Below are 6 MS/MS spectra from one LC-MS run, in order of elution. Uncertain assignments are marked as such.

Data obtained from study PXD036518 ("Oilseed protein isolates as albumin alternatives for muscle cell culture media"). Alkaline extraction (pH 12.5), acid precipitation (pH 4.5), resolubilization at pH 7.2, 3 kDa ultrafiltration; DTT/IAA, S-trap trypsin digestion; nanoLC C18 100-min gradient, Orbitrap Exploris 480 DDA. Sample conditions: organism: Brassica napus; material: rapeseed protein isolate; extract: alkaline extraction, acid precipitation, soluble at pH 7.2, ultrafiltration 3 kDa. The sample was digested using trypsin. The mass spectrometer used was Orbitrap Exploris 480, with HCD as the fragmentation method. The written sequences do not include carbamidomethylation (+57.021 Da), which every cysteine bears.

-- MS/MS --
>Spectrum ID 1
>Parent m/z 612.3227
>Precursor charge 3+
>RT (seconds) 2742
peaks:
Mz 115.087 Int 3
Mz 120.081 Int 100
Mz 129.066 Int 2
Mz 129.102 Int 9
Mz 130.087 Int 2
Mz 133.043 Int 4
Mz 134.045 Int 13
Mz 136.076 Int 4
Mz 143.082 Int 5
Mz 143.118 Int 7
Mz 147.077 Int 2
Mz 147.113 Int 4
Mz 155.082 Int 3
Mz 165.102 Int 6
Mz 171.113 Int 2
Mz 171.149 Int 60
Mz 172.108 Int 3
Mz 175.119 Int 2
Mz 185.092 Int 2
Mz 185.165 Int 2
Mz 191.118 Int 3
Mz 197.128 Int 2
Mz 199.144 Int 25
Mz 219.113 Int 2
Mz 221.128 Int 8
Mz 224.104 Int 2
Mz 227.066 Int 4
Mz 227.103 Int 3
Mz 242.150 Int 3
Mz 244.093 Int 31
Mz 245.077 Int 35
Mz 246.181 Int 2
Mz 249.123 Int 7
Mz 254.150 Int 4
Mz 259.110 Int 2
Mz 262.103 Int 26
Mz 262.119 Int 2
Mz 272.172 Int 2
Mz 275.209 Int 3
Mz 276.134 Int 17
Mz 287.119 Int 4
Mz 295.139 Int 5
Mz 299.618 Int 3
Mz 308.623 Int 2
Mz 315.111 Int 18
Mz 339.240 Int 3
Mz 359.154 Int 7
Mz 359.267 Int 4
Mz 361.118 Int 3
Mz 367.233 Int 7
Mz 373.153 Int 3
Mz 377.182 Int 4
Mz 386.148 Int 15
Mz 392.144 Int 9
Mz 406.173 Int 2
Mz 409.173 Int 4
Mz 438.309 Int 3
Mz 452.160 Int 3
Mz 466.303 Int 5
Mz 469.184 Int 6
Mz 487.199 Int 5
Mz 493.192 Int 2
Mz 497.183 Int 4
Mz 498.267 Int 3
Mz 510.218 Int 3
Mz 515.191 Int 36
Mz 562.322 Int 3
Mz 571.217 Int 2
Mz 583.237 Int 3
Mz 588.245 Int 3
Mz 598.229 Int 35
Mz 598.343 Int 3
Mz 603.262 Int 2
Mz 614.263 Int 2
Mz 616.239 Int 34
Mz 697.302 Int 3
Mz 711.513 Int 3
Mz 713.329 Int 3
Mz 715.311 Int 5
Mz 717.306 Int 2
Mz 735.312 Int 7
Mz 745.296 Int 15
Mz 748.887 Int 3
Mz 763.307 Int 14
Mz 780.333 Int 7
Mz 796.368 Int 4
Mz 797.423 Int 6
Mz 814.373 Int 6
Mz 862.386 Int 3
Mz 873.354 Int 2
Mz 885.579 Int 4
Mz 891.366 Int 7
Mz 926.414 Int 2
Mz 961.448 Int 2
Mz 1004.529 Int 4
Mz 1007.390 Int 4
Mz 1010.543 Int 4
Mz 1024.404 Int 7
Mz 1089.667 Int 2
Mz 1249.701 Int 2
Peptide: AAVPSCCGFSSPLLIKK (0.90)
PTMs: only the fixed ones | Matched intensity: 18% | Observed mass: 1833.946 Da | Cleavage: one end was not made by the enzyme
Annotated peaks: a2 115.087, imm(F) 120.081, y1-H2O 129.102, y1-NH3 130.087, imm(C(cam)) 133.043, b2 143.082, y1 147.113, b3 242.150, y2 275.209, y6 711.513, y13^2 748.887, y8 885.579, y10 1089.667, y11 1249.701

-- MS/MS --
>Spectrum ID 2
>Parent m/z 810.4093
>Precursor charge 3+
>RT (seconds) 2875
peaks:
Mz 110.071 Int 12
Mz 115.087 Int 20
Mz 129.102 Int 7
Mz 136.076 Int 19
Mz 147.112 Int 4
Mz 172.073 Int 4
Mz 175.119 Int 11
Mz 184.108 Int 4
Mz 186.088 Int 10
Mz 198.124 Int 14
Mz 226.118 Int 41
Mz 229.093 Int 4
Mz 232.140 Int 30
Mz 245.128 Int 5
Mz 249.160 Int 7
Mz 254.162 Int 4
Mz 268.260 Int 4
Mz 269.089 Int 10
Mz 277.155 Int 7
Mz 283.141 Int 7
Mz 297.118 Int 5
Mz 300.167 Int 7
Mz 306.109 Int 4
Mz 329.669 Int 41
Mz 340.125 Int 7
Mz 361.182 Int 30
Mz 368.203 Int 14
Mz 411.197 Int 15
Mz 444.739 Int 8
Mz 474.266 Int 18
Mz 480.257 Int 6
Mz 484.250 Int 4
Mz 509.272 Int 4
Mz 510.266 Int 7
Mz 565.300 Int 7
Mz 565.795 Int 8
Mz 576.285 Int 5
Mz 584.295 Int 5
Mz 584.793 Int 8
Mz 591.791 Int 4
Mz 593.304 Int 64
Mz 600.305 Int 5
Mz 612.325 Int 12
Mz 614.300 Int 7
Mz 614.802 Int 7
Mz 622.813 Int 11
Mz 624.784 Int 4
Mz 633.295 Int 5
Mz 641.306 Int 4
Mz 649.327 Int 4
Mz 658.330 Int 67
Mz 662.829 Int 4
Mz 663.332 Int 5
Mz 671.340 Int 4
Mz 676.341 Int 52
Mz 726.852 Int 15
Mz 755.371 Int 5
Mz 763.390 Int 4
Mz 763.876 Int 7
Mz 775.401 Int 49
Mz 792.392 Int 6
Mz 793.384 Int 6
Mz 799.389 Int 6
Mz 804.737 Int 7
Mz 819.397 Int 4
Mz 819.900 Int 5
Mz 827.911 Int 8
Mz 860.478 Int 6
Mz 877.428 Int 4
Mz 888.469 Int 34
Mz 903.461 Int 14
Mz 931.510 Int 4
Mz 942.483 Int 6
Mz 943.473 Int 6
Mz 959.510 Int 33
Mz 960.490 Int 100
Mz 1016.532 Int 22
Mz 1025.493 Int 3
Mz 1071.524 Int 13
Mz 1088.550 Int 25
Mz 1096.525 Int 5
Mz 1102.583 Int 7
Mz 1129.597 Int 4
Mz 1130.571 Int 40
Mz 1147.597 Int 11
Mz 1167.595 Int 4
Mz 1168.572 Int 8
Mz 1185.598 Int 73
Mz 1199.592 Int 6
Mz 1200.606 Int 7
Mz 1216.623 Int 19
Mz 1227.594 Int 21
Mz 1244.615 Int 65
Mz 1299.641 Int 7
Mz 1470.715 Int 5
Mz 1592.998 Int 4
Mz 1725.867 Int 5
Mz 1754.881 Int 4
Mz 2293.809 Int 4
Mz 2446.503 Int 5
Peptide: NPRPFYLAGNNPQGQVW[+15.9949]IEGR (0.90)
PTMs: oxidation on W17 | Matched intensity: 81% | Observed mass: 2428.206 Da
Annotated peaks: imm(Y) 136.076, int. GN 172.073, y1 175.119, a2 184.108, int. QG 186.088, int. PQ-CO 198.124, int. PQ 226.118, int. NN 229.093, y2 232.140, int. PF 245.128, int. YL-CO 249.160, int. PR 254.162, int. YL 277.155, int. PQG 283.141, y5-H2O^2 329.669, y3 361.182, b3 368.203, int. PQGQ 411.197, b7^2 444.739, y4 474.266, b8^2 480.257, int. PQGQV 510.266, b10^2 565.795, y10-H2O^2 584.295, y10-NH3^2 584.793, y10^2 593.304, b5 612.325, b11-NH3^2 614.300, b11-NH3^2 isotope 614.802, b11^2 622.813, y5-H2O 658.330, b12-NH3^2 662.829, b12-NH3^2 isotope 663.332, b12^2 671.340, y5 676.341, b13-NH3^2 726.852, b14-NH3^2 755.371, b14^2 763.876, precursor-NH3^3 804.737, b15-NH3^2 819.397, b15-NH3^2 isotope 819.900, b15^2 827.911, a7 860.478, b7 888.469, y7 903.461, a8 931.510, b8-NH3 942.483, b8 959.510, y8 960.490, b9 1016.532, y9-NH3 1071.524, y9 1088.550, a10 1102.583, b10 1130.571, y10-H2O 1167.595, y10-NH3 1168.572, y10 1185.598, a11 1216.623, b11-NH3 1227.594, b11 1244.615, y11 1299.641, y13 1470.715

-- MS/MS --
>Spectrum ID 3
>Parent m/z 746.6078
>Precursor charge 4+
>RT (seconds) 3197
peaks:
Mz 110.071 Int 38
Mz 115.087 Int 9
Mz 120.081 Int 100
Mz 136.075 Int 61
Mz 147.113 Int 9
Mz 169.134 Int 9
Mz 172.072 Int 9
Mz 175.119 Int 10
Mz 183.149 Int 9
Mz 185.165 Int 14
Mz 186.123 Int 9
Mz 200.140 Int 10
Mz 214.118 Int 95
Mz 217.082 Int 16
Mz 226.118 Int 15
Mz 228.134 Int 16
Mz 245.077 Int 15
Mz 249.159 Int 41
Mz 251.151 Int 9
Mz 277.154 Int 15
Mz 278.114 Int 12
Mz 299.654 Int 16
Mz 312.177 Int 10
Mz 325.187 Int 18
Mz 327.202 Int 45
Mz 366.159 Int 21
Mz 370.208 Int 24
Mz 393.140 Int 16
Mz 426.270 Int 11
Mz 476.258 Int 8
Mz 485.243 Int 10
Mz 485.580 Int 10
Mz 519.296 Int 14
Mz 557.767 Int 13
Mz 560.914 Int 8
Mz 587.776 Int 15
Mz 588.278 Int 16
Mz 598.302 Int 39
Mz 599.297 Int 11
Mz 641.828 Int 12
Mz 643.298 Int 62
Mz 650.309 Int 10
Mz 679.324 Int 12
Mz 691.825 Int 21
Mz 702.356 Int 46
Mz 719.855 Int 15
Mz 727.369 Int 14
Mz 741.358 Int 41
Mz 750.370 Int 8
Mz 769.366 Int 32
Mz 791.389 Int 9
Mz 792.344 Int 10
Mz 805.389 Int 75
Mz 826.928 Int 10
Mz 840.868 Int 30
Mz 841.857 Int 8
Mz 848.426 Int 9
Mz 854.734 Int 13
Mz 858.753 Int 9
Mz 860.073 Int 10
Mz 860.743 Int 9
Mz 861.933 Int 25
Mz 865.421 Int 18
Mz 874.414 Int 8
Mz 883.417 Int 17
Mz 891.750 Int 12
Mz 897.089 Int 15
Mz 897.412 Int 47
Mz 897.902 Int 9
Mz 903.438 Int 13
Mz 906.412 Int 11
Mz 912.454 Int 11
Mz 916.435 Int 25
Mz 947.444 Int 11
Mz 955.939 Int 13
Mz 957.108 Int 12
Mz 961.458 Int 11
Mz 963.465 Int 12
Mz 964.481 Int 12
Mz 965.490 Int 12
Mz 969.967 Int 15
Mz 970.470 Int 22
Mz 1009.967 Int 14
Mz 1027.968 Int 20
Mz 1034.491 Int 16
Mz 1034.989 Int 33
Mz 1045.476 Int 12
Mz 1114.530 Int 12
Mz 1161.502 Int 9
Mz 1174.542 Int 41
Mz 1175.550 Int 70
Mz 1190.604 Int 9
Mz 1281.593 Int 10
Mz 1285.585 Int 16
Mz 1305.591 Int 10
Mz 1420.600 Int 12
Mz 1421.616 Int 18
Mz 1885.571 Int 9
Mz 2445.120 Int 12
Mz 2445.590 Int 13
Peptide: GNPIHLTDEHGNPVQLTDEFGNPMHIT (0.99)
PTMs: none | Matched intensity: 37% | Observed mass: 2982.402 Da | Cleavage: one end was not made by the enzyme
Annotated peaks: imm(H) 110.071, imm(F) 120.081, b2 172.072, y5^2 299.654, int. NPI 325.187, int. PMH 366.159, y3 370.208, b10^2 557.767, y5 598.302, b12^2 643.298, b13^2 691.825, b14^2 741.358, y7 769.366, b15^2 805.389, b8 848.426, b16^2 861.933, b17^2 912.454, y8 916.435, b18-NH3^2 961.458, b18^2 969.967, b18^2 isotope 970.470, b19^2 1034.491, b19^2 isotope 1034.989, y9 1045.476, b10 1114.530, b12 1285.585

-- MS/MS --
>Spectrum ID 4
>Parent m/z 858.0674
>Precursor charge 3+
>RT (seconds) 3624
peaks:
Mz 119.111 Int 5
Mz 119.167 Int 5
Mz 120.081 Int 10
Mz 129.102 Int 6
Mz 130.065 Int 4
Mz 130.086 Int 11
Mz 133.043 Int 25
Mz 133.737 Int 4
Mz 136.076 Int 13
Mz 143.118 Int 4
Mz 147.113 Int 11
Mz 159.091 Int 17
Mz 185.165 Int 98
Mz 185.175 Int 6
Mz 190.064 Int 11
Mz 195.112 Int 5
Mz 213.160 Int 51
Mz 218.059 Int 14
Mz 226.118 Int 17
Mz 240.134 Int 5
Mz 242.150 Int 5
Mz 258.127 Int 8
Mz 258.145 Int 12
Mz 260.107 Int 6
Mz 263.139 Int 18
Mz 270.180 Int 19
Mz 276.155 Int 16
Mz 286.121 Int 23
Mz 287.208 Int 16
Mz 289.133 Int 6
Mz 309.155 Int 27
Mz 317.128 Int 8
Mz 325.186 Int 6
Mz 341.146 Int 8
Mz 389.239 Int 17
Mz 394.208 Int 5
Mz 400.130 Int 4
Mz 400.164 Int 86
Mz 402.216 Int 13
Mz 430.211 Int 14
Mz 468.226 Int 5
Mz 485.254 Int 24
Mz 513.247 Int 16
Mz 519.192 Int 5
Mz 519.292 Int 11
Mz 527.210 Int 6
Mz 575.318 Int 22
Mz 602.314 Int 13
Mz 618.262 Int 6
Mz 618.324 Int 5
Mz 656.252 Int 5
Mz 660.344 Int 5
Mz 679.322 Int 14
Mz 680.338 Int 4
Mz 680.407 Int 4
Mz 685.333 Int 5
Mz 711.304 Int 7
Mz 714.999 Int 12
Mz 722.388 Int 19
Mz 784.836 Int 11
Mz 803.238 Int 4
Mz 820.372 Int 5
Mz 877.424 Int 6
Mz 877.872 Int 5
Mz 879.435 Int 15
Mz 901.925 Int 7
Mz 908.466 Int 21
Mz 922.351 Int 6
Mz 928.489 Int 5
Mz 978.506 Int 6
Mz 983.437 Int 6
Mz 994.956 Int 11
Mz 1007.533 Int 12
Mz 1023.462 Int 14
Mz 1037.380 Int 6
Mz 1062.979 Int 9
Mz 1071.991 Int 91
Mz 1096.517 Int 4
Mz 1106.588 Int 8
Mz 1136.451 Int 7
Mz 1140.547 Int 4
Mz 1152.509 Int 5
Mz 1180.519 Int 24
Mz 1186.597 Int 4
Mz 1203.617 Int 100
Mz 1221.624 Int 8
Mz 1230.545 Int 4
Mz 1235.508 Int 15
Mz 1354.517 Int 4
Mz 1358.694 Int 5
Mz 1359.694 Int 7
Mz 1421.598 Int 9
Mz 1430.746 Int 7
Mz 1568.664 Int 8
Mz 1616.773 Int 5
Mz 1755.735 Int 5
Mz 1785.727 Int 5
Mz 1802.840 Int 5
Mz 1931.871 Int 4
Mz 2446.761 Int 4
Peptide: unidentified
Observed mass: 2571.180 Da

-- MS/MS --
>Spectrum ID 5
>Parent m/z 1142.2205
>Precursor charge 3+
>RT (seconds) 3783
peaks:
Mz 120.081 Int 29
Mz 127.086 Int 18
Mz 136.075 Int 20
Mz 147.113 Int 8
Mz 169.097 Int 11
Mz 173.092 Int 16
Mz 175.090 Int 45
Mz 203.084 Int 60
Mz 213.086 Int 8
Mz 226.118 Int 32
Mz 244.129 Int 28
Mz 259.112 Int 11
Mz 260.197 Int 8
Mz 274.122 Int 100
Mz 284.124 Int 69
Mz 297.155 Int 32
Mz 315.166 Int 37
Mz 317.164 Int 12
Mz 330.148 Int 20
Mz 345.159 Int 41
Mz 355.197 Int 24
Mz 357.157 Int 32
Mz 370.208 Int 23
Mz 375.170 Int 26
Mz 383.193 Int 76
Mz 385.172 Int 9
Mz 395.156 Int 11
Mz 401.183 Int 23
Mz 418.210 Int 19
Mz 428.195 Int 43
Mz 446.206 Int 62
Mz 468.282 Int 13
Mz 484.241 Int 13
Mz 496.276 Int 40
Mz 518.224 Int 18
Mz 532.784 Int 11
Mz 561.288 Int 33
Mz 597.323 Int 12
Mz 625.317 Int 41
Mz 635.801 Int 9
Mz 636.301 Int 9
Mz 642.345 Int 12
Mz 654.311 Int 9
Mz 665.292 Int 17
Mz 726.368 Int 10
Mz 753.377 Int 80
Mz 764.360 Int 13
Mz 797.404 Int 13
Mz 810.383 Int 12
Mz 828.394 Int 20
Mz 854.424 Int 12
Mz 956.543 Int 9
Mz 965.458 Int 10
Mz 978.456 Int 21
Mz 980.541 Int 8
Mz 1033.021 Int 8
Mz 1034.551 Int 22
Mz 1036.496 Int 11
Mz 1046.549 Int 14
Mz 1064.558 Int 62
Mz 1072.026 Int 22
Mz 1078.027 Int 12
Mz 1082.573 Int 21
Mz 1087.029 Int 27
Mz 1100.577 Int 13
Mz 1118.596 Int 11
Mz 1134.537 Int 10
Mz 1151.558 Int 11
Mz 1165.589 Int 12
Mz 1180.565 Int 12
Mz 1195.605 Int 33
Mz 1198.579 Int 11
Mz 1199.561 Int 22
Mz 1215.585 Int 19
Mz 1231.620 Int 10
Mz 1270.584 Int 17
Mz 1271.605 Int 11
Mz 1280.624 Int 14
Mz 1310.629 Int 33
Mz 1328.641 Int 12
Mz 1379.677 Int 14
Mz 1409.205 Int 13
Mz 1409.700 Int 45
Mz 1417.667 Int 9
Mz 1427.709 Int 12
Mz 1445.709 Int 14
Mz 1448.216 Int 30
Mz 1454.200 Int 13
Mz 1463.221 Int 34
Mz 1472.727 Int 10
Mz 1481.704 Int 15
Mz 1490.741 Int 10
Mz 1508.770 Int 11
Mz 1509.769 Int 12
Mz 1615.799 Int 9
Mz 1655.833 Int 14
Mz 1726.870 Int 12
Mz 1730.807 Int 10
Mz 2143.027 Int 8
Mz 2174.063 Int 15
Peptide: AMAATPADVIEQPDAYAFVVDMPGIK[+162.0528]GDEIK (0.35); else something unlisted (0.65)
Observed mass: 3423.640 Da
Annotated peaks: imm(F) 120.081, imm(Y) 136.075, y1 147.113, a2 175.090, b2 203.084, int. AAT-H2O 226.118, int. AAT 244.129, y2 260.197, b3 274.122, int. PAD 284.124, a4 317.164, b4 345.159, int. MAAT 375.170, int. PADV 383.193, int. TPAD 385.172, a5 418.210, b5-H2O 428.195, b5 446.206, int. PADVI 496.276, int. PDAYA 518.224, y5 561.288, y10^2 625.317, int. PDAYAF 665.292, b9-H2O 810.383, b9 828.394, y9-H2O 1100.577, y9 1118.596, b12-H2O 1180.565, b12 1198.579, y10-H2O 1231.620, y12-H2O 1445.709, b15 1481.704

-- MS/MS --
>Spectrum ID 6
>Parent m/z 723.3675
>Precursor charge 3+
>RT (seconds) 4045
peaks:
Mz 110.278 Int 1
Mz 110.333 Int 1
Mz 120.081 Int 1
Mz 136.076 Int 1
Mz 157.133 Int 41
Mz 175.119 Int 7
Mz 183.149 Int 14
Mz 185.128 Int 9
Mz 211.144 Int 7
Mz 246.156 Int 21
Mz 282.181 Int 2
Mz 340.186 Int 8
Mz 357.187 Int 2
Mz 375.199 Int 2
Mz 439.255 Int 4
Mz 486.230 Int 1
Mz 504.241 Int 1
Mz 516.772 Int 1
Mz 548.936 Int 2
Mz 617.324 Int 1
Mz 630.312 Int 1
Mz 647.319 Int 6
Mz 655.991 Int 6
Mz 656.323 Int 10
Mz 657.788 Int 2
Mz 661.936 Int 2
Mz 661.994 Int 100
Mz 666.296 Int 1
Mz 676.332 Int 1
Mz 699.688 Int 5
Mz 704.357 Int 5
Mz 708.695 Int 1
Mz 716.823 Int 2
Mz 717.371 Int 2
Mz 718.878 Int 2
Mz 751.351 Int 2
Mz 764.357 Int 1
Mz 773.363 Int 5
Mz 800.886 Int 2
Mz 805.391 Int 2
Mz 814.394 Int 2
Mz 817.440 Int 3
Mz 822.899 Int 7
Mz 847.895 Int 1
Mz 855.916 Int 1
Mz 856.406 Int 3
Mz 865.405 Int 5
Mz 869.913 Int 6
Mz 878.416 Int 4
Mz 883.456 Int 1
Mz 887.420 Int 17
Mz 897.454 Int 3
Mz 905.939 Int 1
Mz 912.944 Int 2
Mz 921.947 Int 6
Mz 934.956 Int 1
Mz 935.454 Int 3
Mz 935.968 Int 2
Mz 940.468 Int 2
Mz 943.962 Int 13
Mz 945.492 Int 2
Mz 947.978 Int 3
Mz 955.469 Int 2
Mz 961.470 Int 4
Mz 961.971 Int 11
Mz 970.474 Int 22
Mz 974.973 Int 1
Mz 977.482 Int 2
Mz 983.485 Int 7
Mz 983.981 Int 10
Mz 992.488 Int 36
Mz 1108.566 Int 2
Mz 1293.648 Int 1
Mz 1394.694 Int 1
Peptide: no reliable match
Observed mass: 2167.081 Da